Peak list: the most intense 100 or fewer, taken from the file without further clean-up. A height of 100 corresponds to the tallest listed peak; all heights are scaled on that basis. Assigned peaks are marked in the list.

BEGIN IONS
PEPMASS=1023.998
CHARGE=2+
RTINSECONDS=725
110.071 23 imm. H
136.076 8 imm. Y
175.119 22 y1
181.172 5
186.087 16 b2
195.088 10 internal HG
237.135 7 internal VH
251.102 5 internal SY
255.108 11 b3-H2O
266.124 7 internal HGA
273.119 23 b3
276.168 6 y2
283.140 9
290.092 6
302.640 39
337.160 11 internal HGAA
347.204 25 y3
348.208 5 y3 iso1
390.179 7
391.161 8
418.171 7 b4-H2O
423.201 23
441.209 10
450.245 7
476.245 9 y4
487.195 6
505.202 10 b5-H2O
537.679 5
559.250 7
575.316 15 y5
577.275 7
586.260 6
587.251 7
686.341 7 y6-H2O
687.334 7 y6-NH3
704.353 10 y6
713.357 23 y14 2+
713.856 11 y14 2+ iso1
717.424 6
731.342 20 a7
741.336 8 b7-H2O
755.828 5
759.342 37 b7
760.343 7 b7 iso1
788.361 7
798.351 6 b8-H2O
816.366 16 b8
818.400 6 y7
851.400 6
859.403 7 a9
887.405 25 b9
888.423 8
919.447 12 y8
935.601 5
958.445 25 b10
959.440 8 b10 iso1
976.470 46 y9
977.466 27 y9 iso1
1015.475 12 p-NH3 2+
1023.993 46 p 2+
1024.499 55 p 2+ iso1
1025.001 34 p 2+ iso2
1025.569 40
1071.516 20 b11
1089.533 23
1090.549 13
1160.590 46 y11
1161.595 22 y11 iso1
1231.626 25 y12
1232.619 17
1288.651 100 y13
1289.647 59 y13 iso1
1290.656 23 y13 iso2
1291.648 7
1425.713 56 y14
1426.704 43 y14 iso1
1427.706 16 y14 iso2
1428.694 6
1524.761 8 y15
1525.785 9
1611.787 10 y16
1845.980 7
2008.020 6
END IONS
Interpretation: ANSYSVHGAALGTNEVEATR (99%)
Modified residues: none
Formula: C85H135N27O32
Intensity explained: 78%
Bond coverage: 18 of 19
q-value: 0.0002
Protein match: transketolase (LOC100837200, I1H1V5)

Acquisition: The sample was obtained from Brachypodium distachyon. The digestion used trypsin. How were the spectra acquired? On Q Exactive HF, using HCD.